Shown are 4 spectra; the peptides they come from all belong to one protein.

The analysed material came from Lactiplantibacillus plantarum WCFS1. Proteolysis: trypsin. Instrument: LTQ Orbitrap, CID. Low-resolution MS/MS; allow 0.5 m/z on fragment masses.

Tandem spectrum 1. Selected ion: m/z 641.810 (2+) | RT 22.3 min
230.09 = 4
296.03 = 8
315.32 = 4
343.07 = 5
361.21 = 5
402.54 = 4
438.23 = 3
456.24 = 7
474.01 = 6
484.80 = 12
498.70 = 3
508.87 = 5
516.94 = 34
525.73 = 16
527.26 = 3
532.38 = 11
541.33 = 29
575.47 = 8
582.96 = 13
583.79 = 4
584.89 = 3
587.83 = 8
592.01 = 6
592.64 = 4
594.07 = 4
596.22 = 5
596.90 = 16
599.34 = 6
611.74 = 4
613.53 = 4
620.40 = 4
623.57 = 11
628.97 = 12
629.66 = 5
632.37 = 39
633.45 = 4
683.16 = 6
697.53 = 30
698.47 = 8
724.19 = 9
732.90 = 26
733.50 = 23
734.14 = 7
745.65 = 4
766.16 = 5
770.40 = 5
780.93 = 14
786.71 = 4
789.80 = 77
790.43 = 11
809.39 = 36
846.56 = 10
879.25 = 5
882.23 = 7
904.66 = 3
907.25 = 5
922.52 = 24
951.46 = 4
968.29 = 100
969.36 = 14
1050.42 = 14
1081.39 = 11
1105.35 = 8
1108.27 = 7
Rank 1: TMQIYEDQVR (prob. 99%)
Fragment ions: [(809.39, "y(6)"), (922.52, "y(7)"), (1050.42, "y(8)"), (525.73, "y(8)++"), (361.21, "b(3)"), (474.01, "b(4)"), (766.16, "b(6)"), (1108.27, "b(9)"), (343.07, "b(3)-H2O"), (456.24, "b(4)-H2O"), (516.94, "y(4) or y(8)-H2O++"), (632.37, "precursor-H2O++")]

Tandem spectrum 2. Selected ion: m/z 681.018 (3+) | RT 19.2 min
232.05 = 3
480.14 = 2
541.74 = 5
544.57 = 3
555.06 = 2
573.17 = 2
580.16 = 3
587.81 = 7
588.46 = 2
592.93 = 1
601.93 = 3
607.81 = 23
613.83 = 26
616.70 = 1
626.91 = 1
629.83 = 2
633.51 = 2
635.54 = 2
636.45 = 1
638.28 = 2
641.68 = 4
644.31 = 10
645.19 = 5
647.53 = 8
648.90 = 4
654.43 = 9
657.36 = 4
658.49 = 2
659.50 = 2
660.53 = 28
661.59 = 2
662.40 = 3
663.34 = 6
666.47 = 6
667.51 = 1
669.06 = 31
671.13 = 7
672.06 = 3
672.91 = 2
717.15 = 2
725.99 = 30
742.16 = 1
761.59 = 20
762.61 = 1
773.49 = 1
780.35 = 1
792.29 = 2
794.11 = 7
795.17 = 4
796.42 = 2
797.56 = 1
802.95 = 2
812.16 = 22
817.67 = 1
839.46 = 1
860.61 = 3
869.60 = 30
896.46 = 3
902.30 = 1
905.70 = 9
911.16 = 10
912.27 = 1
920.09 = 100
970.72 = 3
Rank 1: TTTDTAYLSKANLGRSEGR (prob. 99%)
Fragment ions: [(232.05, "y(2)"), (544.57, "y(10)++"), (587.81, "y(11)++"), (725.99, "y(13)++"), (761.59, "y(14)++"), (812.16, "y(15)++"), (869.60, "y(16)++"), (920.09, "y(17)++"), (613.83, "y(17)+++"), (970.72, "y(18)++"), (647.53, "y(18)+++"), (905.70, "b(17)++"), (911.16, "y(17)-H2O++"), (607.81, "y(17)-H2O+++"), (896.46, "b(17)-H2O++"), (644.31, "y(12)++ or y(6)-NH3")]

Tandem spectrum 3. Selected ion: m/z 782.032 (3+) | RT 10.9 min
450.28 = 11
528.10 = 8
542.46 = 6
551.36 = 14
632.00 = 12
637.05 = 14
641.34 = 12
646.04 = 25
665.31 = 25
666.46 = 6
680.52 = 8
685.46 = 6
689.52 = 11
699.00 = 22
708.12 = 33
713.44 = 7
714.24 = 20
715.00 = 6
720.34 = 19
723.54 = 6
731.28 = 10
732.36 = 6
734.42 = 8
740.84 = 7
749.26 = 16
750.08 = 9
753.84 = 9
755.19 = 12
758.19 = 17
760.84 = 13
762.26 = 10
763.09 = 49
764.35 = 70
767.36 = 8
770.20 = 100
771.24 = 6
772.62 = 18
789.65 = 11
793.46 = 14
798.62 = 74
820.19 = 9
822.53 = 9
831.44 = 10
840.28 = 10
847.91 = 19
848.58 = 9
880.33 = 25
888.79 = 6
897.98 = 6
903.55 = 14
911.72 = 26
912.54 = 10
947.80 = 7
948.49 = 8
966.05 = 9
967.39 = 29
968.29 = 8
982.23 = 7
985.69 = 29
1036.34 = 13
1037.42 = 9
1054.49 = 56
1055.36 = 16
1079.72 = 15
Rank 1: ADSTM(+15.99)QVAGADKVSSSQNTSTSR (prob. 99%)
Fragment ions: [(450.28, "y(4)"), (551.36, "y(5)"), (665.31, "y(6)"), (793.46, "y(7)"), (880.33, "y(8)"), (967.39, "y(9)"), (1054.49, "y(10)"), (641.34, "y(12)++"), (699.00, "y(13)++"), (734.42, "y(14)++"), (763.09, "y(15)++"), (798.62, "y(16)++"), (847.91, "y(17)++"), (985.69, "y(19)++"), (1079.72, "y(21)++"), (749.26, "b(7)"), (646.04, "b(13)++"), (689.52, "b(14)++"), (840.28, "b(17)++"), (947.80, "b(19)++"), (731.28, "b(7)-H2O"), (767.36, "b(16)-H2O++"), (666.46, "y(6) isotope"), (750.08, "b(7) isotope"), (968.29, "y(9) isotope"), (1055.36, "y(10) isotope")]

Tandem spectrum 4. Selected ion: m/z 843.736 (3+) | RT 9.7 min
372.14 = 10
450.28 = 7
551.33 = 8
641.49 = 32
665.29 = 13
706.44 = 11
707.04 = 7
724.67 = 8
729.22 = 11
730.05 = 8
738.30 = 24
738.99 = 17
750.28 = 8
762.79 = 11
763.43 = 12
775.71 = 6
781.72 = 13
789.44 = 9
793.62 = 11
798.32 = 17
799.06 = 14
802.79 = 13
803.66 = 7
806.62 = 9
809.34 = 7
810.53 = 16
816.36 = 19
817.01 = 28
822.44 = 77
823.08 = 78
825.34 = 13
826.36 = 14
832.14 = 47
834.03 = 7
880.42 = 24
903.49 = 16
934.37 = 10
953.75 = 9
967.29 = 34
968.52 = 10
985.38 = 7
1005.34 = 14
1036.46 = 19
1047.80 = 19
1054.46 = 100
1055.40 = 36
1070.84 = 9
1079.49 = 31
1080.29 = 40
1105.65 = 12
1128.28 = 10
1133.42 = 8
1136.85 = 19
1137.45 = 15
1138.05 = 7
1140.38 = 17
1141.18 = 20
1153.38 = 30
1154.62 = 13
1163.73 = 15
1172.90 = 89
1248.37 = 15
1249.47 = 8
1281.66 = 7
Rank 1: GKADSTM(+15.99)QVAGADKVSSSQNTSTSR (prob. 99%)
Fragment ions: [(450.28, "y(4)"), (551.33, "y(5)"), (665.29, "y(6)"), (880.42, "y(8)"), (967.29, "y(9)"), (1054.46, "y(10)"), (1153.38, "y(11)"), (1281.66, "y(12)"), (641.49, "y(12)++"), (762.79, "y(15)++"), (798.32, "y(16)++"), (985.38, "y(19)++"), (1079.49, "y(21)++"), (1136.85, "y(22)++"), (1172.90, "y(23)++"), (372.14, "b(4)"), (707.04, "b(7)"), (934.37, "b(9)"), (1005.34, "b(10)"), (1133.42, "b(12)"), (1248.37, "b(13)"), (738.30, "b(15)++"), (781.72, "b(16)++"), (825.34, "b(17)++"), (789.44, "y(16)-H2O++"), (729.22, "b(15)-H2O++"), (816.36, "b(17)-H2O++"), (1036.46, "y(20)++ or y(10)-H2O"), (1055.40, "y(10) isotope"), (1249.47, "b(13) isotope")]

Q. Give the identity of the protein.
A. DNA-entry nuclease (endA, F9URZ6).

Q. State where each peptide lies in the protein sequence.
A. TTTDTAYLSKANLGRSEGR (105-123), TMQIYEDQVR (193-202), GKADSTMQVAGADKVSSSQNTSTSR (262-286), ADSTMQVAGADKVSSSQNTSTSR (264-286).

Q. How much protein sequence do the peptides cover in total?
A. 54 of 314 residues covered (17%).